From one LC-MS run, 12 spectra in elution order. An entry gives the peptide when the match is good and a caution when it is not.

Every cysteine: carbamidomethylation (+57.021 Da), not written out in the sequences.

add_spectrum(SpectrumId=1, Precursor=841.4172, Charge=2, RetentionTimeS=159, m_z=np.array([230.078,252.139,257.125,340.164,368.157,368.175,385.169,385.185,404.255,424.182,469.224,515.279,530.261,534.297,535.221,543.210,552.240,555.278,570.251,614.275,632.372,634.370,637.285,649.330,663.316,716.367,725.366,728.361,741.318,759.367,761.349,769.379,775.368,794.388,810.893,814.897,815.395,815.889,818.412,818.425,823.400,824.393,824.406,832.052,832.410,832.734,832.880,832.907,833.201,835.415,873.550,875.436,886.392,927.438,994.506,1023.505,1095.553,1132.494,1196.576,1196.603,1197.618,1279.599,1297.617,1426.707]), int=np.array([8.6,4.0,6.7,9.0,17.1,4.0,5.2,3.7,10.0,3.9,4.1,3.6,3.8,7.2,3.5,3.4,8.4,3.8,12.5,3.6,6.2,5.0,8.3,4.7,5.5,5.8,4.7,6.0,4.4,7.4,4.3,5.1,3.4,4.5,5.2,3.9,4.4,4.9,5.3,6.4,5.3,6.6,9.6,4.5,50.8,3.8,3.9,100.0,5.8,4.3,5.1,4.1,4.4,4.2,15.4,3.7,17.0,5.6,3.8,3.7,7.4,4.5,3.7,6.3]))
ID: QQQTTTSSSTVEKEK - 99%
Modifications: none; Calculated mass: 1680.8166 Da; Matched intensity: 52%; Stretches of unproven order: S8-T10, V11-E12, K13-K15
Peaks accounted for: 404.255: y3 +KEK, 632.372: y5 +VE, 994.506: y9, 1095.553: y10 +T, 1196.603: y11 +T, 649.330: y12^2 +T, 257.125: b2 +QQ, 385.185: b3 +Q, 775.368: b7, 515.279: y4-H2O, 368.157: b3-NH3, 570.251: b5-NH3, 1132.494: b11-NH3, 759.367: b14-H2O^2, 832.410: prec-H2O^2, 832.907: prec-NH3^2

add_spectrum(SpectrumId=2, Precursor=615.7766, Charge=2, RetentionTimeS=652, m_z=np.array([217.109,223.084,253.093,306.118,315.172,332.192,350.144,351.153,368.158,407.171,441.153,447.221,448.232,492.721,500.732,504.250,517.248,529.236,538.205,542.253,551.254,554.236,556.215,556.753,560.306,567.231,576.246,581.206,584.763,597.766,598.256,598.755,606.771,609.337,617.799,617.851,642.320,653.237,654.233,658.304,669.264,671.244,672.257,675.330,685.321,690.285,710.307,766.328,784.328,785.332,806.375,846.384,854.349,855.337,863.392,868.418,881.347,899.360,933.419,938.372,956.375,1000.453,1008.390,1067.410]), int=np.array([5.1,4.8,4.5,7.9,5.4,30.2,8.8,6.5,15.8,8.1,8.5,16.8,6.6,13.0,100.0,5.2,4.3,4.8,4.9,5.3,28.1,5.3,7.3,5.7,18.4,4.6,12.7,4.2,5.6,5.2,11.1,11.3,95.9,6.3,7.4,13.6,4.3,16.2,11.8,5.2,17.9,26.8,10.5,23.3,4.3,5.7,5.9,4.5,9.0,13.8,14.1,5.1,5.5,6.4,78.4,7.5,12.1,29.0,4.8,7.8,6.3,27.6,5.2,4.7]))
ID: ETHGMDIDGQK - 99%
Modifications: none; Calculated mass: 1229.5347 Da; Matched intensity: 70%; Stretches of unproven order: Q10-K11
Peaks accounted for: 332.192: y3 +GQK, 447.221: y4 +D, 560.306: y5 +I, 675.330: y6 +D, 806.375: y7 +M, 863.392: y8 +G, 1000.453: y9 +H, 500.732: y9^2, 551.254: y10^2 +T, 368.158: b3 +ETH, 556.215: b5 +GM, 671.244: b6 +D, 784.328: b7 +I, 899.360: b8 +D, 956.375: b9 +G, 315.172: y3-NH3, 658.304: y6-NH3, 542.253: y10-H2O^2, 350.144: b3-H2O, 407.171: b4-H2O, 538.205: b5-H2O, 653.237: b6-H2O, 766.328: b7-H2O, 881.347: b8-H2O, 938.372: b9-H2O, 1067.410: b10-NH3, 606.771: prec-H2O^2, 441.153: internal HGMD

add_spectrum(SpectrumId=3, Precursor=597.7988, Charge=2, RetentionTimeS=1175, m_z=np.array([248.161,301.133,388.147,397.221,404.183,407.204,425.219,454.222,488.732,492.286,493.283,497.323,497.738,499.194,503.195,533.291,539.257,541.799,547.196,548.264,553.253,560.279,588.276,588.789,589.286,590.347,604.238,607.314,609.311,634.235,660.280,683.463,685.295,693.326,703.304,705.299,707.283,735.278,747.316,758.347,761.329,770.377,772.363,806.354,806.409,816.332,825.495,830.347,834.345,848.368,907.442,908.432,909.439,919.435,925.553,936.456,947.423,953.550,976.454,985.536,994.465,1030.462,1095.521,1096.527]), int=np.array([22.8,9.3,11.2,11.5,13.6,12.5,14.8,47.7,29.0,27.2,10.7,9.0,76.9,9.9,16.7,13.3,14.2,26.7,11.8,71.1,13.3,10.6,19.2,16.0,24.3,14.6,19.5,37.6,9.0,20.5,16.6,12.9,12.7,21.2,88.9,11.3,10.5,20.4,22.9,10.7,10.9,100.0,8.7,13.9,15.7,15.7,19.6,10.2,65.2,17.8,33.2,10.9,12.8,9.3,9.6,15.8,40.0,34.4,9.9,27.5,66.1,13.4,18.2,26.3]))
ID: VTSHYDMLTK - 99%
Modifications: none; Calculated mass: 1193.5751 Da; Matched intensity: 63%; Stretches of unproven order: T9-K10
Peaks accounted for: 248.161: y2 +TK, 492.286: y4 +ML, 607.314: y5 +D, 770.377: y6 +Y, 907.442: y7 +H, 454.222: y7^2, 994.465: y8 +S, 497.738: y8^2, 1095.521: y9 +T, 548.264: y9^2, 425.219: b4, 588.276: b5 +Y, 703.304: b6 +D, 834.345: b7 +M, 947.423: b8 +L, 976.454: y8-H2O, 488.732: y8-H2O^2, 539.257: y9-H2O^2, 407.204: b4-H2O, 685.295: b6-H2O, 816.332: b7-H2O, 1030.462: b9-H2O, 397.221: a4, 806.354: a7, 919.435: a8, 588.789: prec-H2O^2, 589.286: prec-NH3^2, 301.133: internal HY, 547.196: internal HYDM

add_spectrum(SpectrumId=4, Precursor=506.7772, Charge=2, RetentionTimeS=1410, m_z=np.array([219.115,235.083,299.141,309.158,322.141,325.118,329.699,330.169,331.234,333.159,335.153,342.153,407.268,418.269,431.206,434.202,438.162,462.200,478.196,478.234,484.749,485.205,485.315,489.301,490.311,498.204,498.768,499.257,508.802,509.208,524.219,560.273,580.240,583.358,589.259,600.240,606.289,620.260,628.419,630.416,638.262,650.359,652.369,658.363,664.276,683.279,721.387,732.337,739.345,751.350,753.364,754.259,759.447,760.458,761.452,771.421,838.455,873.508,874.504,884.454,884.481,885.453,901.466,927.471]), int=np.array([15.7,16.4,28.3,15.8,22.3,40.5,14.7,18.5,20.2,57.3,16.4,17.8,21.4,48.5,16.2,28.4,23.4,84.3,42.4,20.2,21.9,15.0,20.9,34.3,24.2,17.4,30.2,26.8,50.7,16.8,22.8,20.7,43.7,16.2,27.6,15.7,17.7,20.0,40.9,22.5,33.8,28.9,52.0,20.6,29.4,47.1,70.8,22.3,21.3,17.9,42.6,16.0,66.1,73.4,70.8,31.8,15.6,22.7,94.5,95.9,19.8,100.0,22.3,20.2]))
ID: KYADQFLK - 98%
Modifications: none; Calculated mass: 1011.5389 Da; Matched intensity: 20%; Stretches of unproven order: L7-K8
Peaks accounted for: 407.268: y3 +FLK, 650.359: y5 +DQ, 721.387: y6 +A, 884.454: y7 +Y, 478.234: b4, 606.289: b5 +Q, 753.364: b6 +F, 589.259: b5-NH3, 885.453: y7+i

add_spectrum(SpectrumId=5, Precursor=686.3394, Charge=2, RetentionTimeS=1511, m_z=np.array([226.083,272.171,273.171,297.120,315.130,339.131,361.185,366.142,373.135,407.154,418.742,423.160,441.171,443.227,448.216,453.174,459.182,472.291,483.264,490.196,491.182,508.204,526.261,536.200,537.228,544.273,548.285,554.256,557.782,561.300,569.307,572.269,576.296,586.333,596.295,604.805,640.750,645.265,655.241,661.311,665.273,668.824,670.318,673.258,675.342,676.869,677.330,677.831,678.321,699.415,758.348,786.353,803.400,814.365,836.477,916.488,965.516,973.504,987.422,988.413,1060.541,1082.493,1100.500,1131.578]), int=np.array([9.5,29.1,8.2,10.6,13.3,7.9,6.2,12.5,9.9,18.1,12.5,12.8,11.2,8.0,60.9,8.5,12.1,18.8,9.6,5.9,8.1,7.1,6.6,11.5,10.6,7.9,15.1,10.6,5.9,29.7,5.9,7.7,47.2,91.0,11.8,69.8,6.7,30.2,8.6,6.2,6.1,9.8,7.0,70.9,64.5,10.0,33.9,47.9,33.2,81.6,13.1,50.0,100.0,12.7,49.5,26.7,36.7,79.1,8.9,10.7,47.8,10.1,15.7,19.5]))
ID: YGGEEHLNSIPR - 99%
Modifications: none; Calculated mass: 1370.6579 Da; Matched intensity: 53%; Stretches of unproven order: G3-E4, P11-R12
Peaks accounted for: 272.171: y2 +PR, 472.291: y4 +SI, 586.333: y5 +N, 699.415: y6 +L, 836.477: y7 +H, 418.742: y7^2, 965.516: y8 +E, 483.264: y8^2, 576.296: y10^2 +GE, 604.805: y11^2 +G, 407.154: b4, 536.200: b5 +E, 673.258: b6 +H, 786.353: b7 +L, 987.422: b9 +NS, 1100.500: b10 +I, 569.307: y5-NH3, 596.295: y11-NH3^2, 655.241: b6-H2O, 1082.493: b10-H2O, 508.204: a5, 645.265: a6, 758.348: a7, 677.330: prec-H2O^2, 677.831: prec-NH3^2, 373.135: internal GGEE, 453.174: internal GEEH

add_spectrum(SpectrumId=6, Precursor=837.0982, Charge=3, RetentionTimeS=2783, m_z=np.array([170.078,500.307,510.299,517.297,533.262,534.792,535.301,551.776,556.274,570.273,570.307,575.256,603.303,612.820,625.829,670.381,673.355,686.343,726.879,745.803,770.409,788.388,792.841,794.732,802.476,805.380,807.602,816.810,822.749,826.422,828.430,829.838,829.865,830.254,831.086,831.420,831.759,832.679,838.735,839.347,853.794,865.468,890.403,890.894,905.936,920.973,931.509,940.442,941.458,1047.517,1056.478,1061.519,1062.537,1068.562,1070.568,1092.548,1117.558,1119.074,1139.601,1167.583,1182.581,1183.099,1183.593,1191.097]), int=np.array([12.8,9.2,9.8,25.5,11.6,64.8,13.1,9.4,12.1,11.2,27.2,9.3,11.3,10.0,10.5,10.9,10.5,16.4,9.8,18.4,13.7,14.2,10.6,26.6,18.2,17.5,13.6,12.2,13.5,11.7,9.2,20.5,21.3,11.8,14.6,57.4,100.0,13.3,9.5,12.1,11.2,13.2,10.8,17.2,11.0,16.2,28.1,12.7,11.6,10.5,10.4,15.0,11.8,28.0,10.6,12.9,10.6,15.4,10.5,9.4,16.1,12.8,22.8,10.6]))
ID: KPTQQSWNSALEAHETALQLEK - 90%
Modifications: none; Calculated mass: 2508.2609 Da; Matched intensity: 43%; Stretches of unproven order: P2-N8, A10-E12, T16-A17, Q19-L20, E21-K22
Peaks accounted for: 517.297: y4, 802.476: y7 +TAL, 931.509: y8 +E, 1068.562: y9 +H, 534.792: y9^2, 1139.601: y10 +A, 570.307: y10^2, 726.879: y13^2 +ALE, 770.409: y14^2 +S, 1191.097: y21^2, 940.442: b17^2, 1117.558: b20^2 +LQL, 625.829: y11-H2O^2, 1182.581: y21-NH3^2, 831.086: prec-H2O^3, 831.420: prec-NH3^3, 831.759: prec-NH3^3+i

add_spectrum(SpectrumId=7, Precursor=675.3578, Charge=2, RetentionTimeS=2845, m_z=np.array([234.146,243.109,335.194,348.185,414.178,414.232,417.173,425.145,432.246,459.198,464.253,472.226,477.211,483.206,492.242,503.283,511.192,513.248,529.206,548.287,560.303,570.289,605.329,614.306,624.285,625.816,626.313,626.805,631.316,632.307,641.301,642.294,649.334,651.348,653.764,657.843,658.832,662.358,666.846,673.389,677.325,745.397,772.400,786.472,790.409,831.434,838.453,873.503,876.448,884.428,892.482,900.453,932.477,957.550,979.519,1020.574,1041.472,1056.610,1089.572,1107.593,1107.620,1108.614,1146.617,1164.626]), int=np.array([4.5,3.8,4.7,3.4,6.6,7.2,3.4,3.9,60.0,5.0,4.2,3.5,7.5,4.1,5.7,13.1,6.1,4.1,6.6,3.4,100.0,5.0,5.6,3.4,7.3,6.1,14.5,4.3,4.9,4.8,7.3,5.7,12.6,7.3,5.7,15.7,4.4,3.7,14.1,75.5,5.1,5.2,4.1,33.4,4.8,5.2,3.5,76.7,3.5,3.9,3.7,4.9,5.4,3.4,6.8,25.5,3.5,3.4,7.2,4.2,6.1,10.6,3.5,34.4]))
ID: GQGSFTVLGAPTSK - 99%
Modifications: none; Calculated mass: 1348.6987 Da; Matched intensity: 63%; Stretches of unproven order: G1-Q2, T6-V7, S13-K14
Peaks accounted for: 234.146: y2 +SK, 335.194: y3 +T, 432.246: y4 +P, 503.283: y5 +A, 560.303: y6 +G, 673.389: y7 +L, 873.503: y9 +TV, 1020.574: y10 +F, 1164.626: y12 +GS, 243.109: b3 +GQG, 477.211: b5 +SF, 677.325: b7 +TV, 790.409: b8 +L, 414.232: y4-H2O, 1146.617: y12-H2O, 459.198: b5-H2O, 772.400: b8-H2O, 900.453: b10-H2O, 649.334: a7, 666.846: prec-NH3^2

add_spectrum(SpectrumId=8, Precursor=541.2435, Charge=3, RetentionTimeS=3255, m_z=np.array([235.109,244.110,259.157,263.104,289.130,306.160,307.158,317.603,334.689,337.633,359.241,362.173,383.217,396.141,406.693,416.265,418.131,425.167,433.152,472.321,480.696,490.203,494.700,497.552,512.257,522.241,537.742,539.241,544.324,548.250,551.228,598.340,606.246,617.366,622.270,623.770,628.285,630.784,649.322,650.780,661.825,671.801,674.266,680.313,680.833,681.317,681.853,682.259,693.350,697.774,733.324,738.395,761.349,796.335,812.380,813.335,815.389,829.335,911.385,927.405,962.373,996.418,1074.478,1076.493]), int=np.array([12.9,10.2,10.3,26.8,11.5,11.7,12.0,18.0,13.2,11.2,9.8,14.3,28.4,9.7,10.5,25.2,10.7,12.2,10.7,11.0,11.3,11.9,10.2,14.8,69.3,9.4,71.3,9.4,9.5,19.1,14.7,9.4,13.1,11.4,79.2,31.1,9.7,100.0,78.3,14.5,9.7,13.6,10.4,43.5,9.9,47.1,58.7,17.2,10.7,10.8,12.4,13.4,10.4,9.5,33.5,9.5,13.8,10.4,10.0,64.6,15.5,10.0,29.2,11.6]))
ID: DFVWFDYHEHAR - 99%
Modifications: none; Calculated mass: 1620.7110 Da; Matched intensity: 51%; Stretches of unproven order: D1-F2, H10-R12
Peaks accounted for: 383.217: y3 +HAR, 512.257: y4 +E, 649.322: y5 +H, 812.380: y6 +Y, 406.693: y6^2, 927.405: y7 +D, 1074.478: y8 +F, 537.742: y8^2, 630.784: y9^2 +W, 680.313: y10^2 +V, 263.104: b2 +DF, 362.173: b3 +V, 548.250: b4 +W, 622.270: y9-NH3^2, 671.801: y10-NH3^2, 235.109: a2

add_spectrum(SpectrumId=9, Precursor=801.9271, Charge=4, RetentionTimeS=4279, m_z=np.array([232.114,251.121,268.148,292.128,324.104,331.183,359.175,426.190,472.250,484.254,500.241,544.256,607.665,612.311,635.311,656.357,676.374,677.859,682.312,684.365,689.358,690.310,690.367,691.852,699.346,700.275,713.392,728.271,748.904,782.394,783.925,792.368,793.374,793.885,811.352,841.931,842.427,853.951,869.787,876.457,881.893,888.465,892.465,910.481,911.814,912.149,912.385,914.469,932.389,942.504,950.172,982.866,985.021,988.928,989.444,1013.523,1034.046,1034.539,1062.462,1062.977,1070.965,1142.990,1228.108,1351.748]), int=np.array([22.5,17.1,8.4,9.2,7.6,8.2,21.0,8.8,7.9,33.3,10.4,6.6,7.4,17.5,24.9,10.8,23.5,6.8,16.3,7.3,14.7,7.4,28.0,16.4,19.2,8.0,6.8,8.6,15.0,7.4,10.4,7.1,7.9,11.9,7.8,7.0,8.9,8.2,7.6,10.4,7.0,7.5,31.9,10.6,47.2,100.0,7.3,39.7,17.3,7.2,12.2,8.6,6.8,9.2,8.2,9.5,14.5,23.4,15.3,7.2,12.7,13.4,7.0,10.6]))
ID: CVVLPPQWGTHQTVHLPNLLPQHEYLK - 60%
Peaks accounted for: 689.358: y5, 914.469: y7 +PQ, 1351.748: y11, 676.374: y11^2, 1034.046: y17^2, 911.814: y23^3, 359.175: b3 +CVV, 472.250: b4 +L, 793.885: b14-NH3^2, 232.114: a2, 331.183: a3, 912.149: y23^3+i, 1034.539: y17^2+i

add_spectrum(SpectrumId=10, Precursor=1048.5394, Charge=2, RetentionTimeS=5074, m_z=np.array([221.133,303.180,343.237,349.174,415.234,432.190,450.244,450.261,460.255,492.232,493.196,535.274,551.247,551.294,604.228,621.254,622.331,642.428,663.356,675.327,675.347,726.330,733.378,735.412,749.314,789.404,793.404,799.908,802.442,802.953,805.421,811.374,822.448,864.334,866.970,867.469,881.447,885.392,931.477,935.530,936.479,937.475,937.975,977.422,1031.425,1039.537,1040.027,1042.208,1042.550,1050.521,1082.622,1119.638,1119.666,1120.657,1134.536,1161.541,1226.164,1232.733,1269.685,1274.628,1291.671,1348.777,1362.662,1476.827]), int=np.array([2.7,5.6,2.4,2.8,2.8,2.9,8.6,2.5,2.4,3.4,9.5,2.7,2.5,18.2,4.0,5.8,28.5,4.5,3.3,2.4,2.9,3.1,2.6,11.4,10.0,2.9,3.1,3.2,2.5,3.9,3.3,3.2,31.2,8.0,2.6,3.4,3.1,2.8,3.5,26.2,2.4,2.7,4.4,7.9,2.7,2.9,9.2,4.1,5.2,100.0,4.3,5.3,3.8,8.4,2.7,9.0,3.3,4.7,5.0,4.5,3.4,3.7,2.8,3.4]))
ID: YAEEQQDLALLSIATFQR - 99%
Modifications: none; Calculated mass: 2095.0586 Da; Matched intensity: 50%; Stretches of unproven order: Y1-A2, A9-L10, Q17-R18
Peaks accounted for: 303.180: y2 +QR, 450.244: y3 +F, 551.294: y4 +T, 622.331: y5 +A, 735.412: y6 +I, 822.448: y7 +S, 935.530: y8 +L, 1119.666: y10 +AL, 1232.733: y11 +L, 802.442: y14^2 +QQD, 866.970: y15^2 +E, 931.477: y16^2 +E, 493.196: b4, 621.254: b5 +Q, 749.314: b6 +Q, 864.334: b7 +D, 977.422: b8 +L, 1161.541: b10 +AL, 1274.628: b11 +L, 805.421: y7-NH3, 604.228: b5-NH3, 1031.425: b9-NH3, 1039.537: prec-H2O^2, 1040.027: prec-NH3^2, 867.469: y15^2+i

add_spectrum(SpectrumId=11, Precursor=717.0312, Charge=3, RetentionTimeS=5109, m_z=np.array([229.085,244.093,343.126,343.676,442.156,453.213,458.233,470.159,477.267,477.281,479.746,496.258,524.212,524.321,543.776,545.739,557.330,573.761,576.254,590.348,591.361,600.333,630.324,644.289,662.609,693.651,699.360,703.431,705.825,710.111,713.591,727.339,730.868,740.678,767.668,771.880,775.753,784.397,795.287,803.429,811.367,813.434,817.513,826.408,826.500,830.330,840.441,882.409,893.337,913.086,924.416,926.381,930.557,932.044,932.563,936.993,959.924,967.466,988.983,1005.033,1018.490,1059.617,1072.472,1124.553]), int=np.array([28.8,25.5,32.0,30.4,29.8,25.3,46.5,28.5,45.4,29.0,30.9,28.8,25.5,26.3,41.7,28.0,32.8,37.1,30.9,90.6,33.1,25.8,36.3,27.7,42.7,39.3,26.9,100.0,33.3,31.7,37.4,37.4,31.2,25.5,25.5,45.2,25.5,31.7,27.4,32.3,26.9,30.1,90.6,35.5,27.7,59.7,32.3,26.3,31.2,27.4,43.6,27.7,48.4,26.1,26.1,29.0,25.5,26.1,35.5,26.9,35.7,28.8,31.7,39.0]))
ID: DQNETNQLFENILLTQTK - 90%
Modifications: none; Calculated mass: 2148.0699 Da; Matched intensity: 22%; Stretches of unproven order: D1-Q2, N3-Q7, L8-F9, N11-I12, T15-K18
Peaks accounted for: 477.267: y4, 590.348: y5 +L, 703.431: y6 +L, 930.557: y8 +NI, 1059.617: y9 +E, 244.093: b2 +DQ, 830.330: b7, 470.159: b4-NH3, 926.381: b8-NH3, 1072.472: b9-H2O

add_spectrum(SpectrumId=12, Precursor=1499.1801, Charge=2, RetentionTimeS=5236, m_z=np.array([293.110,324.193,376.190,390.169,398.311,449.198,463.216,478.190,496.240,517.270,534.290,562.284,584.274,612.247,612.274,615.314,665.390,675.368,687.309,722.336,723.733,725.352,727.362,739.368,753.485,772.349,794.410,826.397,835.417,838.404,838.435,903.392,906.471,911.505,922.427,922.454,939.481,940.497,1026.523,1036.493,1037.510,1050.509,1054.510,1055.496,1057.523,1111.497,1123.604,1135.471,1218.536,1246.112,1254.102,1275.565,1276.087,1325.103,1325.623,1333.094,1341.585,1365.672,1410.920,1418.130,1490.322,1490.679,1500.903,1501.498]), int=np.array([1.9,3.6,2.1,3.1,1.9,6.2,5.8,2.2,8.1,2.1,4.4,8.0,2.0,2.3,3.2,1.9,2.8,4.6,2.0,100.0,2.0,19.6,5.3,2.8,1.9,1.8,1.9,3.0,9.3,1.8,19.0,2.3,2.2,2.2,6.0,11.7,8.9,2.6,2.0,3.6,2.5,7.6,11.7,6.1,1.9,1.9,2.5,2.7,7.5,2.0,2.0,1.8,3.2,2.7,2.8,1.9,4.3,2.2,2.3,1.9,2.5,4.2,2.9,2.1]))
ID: GYEVLYLTDPVDQYCMQSLP(+15.99)EFEGK - 99%
Modifications: oxidation on P20; Calculated mass: 2996.3460 Da; Matched intensity: 66%; Stretches of unproven order: G1-V4, P10-D12, Q13-Y14, C15-M16, P20-K25
Peaks accounted for: 722.336: y6, 835.417: y7 +L, 922.454: y8 +S, 1050.509: y9 +Q, 1341.585: y11 +CM, 1218.536: y20^2, 449.198: b4, 562.284: b5 +L, 725.352: b6 +Y, 838.435: b7 +L, 939.481: b8 +T, 1054.510: b9 +D, 1365.672: b12 +PVD, 463.216: y4-NH3, 1036.493: b9-H2O, 534.290: a5, 1490.679: prec-NH3^2, 390.169: internal P(+15.99)EF

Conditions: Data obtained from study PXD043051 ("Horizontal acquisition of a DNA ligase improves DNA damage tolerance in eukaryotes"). organism=Adineta vaga. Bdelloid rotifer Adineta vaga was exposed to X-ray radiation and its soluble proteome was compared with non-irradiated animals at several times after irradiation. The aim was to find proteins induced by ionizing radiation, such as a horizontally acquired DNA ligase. Conditions of this sample: material: whole animal soluble protein extract. Peptides were generated by digestion with trypsin. Analysis was carried out on timsTOF Pro.